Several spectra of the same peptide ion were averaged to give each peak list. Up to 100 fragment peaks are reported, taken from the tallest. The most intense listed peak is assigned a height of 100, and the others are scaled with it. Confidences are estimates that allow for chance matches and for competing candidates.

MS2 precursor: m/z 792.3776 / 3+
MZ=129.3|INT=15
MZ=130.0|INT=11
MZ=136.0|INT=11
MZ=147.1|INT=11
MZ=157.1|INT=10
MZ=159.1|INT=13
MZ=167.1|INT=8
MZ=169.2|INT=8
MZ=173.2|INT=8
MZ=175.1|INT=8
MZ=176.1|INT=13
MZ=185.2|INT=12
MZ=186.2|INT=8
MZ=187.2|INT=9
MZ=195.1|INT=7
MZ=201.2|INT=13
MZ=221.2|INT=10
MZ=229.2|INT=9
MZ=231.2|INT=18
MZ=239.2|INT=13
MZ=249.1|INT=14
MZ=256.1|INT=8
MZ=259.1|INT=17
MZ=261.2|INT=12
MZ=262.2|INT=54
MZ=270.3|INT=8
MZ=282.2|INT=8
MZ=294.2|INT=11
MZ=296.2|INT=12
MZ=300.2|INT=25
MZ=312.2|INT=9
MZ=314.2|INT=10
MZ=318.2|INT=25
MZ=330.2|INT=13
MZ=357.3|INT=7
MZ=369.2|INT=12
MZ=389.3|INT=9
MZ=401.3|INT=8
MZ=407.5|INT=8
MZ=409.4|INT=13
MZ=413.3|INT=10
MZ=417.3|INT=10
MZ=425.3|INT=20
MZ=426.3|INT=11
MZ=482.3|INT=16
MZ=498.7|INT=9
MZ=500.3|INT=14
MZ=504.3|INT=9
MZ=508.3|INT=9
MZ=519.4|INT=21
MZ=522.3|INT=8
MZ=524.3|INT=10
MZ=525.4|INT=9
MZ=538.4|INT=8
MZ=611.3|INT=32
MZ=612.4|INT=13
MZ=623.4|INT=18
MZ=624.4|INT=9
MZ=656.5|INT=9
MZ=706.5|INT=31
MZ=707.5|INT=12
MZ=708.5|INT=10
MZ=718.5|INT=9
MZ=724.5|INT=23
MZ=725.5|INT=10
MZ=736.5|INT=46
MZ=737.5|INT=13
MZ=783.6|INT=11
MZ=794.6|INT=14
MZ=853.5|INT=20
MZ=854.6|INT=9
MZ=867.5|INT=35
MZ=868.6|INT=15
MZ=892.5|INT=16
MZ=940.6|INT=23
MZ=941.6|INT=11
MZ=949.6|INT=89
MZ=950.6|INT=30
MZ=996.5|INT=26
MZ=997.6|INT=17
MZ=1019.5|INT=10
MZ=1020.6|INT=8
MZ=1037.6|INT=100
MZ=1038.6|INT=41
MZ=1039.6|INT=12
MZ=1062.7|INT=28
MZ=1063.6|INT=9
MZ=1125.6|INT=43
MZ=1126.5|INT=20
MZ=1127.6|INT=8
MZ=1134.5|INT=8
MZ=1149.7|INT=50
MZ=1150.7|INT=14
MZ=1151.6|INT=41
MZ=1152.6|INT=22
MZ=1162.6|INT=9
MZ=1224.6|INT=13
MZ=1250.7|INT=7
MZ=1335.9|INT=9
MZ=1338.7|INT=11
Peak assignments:
y1: 175.1
b2-H2O: 221.2
b2: 239.2
y2: 262.2
b3: 296.2
b6^2+: 312.2
b4: 409.4
b5: 508.3
y9^2+: 519.4
y4: 524.3
y5: 611.3
y5 isotope: 612.4
b6: 623.4
b6 isotope: 624.4
y6-H2O: 706.5
b13^2+ or b7-H2O: 718.5
y6: 724.5
y6 isotope: 725.5
b7: 736.5
b7 isotope: 737.5
y7: 853.5
y7 isotope: 854.6
b8: 867.5
b8 isotope: 868.6
y8: 940.6
y8 isotope: 941.6
b9: 996.5
b9 isotope: 997.6
y9-H2O: 1019.5
y9: 1037.6
y9 isotope: 1038.6
b10: 1125.6
b10 isotope: 1126.5
y10-NH3: 1134.5
y10: 1151.6
y10 isotope: 1152.6
b11: 1224.6
y11: 1250.7
b12: 1338.7
Proposed peptide: THGIVDLMEEVNPSELSFDSR
Assignment confidence: 99%
Mods: none
Chemical formula: C101H159N27O37S
Matched intensity: 50%
Residues the ladder does not order: T1-H2, F18-D19

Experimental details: The material is from Zea mays. MS/MS fragmentation: HCD. Fragment tolerance: 0.5 m/z.